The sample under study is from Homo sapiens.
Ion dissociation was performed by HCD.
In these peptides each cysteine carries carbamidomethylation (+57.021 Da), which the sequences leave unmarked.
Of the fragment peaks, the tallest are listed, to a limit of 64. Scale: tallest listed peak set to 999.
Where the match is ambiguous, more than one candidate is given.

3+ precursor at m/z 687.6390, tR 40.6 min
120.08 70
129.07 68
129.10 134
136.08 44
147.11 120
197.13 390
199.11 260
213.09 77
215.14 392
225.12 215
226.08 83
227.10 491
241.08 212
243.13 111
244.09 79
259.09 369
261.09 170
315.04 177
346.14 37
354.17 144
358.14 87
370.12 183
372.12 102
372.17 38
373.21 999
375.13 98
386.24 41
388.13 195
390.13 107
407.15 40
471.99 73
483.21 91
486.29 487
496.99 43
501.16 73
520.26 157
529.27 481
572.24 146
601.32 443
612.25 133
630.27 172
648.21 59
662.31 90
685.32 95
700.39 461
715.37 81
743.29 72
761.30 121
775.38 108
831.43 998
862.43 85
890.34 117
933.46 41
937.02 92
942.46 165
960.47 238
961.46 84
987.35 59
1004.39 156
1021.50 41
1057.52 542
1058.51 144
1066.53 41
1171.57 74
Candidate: EIEEEMENPEMVDLPEK
Estimated confidence: 0.99
Runners-up: nothing close
Mass error: -0.7 ppm; Bond coverage: 13 of 16; Protein's organism: Homo sapiens
Fragment ions:
120.08 70 unknown
129.07 68 unknown
129.10 134 y1-H2O
136.08 44 unknown
147.11 120 y1
197.13 390 unknown
199.11 260 internal PE-CO
213.09 77 unknown
215.14 392 a2
225.12 215 b2-H2O
226.08 83 internal EN-H2O
227.10 491 internal PE
241.08 212 internal EE-H2O
243.13 111 b2
244.09 79 internal EN
259.09 369 internal EE
261.09 170 internal EM
315.04 177 unknown
346.14 37 internal MVD
354.17 144 b3-H2O
358.14 87 internal PEM
370.12 183 internal EEE-H2O
372.12 102 internal EEM-H2O
372.17 38 b3
373.21 999 y3
375.13 98 internal MEN
386.24 41 unknown
388.13 195 internal EEE
390.13 107 internal EEM
407.15 40 unknown
471.99 73 unknown
483.21 91 b4-H2O
486.29 487 y4
496.99 43 unknown
501.16 73 unknown
520.26 157 y9-H2O 2+
529.27 481 y9 2+
572.24 146 internal PEMVD
601.32 443 y5
612.25 133 b5-H2O
630.27 172 b5
648.21 59 unknown
662.31 90 unknown
685.32 95 internal PEMVDL
700.39 461 y6
715.37 81 unknown
743.29 72 b6-H2O
761.30 121 b6
775.38 108 unknown
831.43 998 y7
862.43 85 unknown
890.34 117 b7
933.46 41 unknown
937.02 92 unknown
942.46 165 y8-H2O
960.47 238 y8
961.46 84 unknown
987.35 59 b8-NH3
1004.39 156 b8
1021.50 41 unknown
1057.52 542 y9
1058.51 144 unknown
1066.53 41 unknown
1171.57 74 y10